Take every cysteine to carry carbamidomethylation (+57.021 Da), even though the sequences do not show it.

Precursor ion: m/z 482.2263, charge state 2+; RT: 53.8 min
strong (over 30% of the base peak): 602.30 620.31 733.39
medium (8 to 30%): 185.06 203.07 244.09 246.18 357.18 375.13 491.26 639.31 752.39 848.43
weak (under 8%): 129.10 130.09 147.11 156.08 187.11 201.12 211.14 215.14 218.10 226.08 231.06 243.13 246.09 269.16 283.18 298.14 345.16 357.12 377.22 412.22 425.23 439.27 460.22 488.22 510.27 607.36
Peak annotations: {"129.10": "y1-H2O", "130.09": "y1-NH3", "147.11": "y1", "203.07": "a2", "215.14": "internal-IE-CO", "218.10": "internal-NM-CO", "226.08": "internal-EN-H2O", "231.06": "b2", "243.13": "internal-IE", "244.09": "internal-EN", "246.09": "internal-NM", "246.18": "y2", "345.16": "internal-NMV", "357.12": "internal-ENM-H2O", "357.18": "internal-IEN", "375.13": "internal-ENM", "377.22": "y3", "488.22": "internal-IENM", "491.26": "y4", "602.30": "y5-H2O", "620.31": "y5", "733.39": "y6", "848.43": "y7"}
Best match: DDIENMVK - near certain
Mass error: +0.2 ppm | Matched intensity: 78% | Cleavages seen: 7 of 7 | Protein's organism: Homo sapiens | Precursor neutral mass: 962.438 Da | Order not fixed by the main ion series: none

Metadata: The sample originates from Homo sapiens. Recorded for this sample: clinical group: ovarian cancer metastasis; extract: ECM enrichment, urea solubilization, trypsin digest. Digestion: trypsin. What were the spectra measured on? Q Exactive.